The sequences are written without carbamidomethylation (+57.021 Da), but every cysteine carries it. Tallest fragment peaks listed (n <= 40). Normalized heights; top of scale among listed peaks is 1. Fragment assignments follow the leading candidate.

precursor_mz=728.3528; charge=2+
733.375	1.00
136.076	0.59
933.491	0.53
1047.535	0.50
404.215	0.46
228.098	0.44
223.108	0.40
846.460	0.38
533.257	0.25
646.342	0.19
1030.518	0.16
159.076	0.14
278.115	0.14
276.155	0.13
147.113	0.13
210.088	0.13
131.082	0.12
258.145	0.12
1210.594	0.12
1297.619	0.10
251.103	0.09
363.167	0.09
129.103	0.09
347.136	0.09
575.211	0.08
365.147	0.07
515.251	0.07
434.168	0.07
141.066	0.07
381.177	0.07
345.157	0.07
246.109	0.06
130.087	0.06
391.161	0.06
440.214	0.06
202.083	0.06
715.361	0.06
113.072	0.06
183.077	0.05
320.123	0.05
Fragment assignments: y1 +K 147.113; y2 +E 276.155; y4 +GA 404.215; y5 +E 533.257; y6 +L 646.342; y7 +S 733.375; y8 +I 846.460; y9 +S 933.491; y10 +N 1047.535; y11 +Y 1210.594; y12 +S 1297.619; b2 +AS 159.076; b3 +S 246.109; y1-H2O 129.103; y1-NH3 130.087; y2-H2O 258.145; y5-H2O 515.251; y7-H2O 715.361; b2-H2O 141.066; b3-H2O 228.098; b4-H2O 391.161; a2 131.082; int. NS 202.083; int. SY-CO 223.108; int. SY 251.103; int. YN 278.115; int. SYN-H2O 347.136; int. SYN 365.147; immonium Y 136.076
Potential peptides:
- ASSYNSISLEGAEK, 99%
PTMs: none | Molecular formula: C61H98N16O25 | Mass error: +1.5 ppm | Bond coverage: 11 of 13 | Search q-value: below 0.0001

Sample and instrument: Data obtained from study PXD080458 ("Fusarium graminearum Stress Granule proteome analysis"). Source organism: Fusarium graminearum. The protease used was trypsin. Instrument of acquisition: Q Exactive.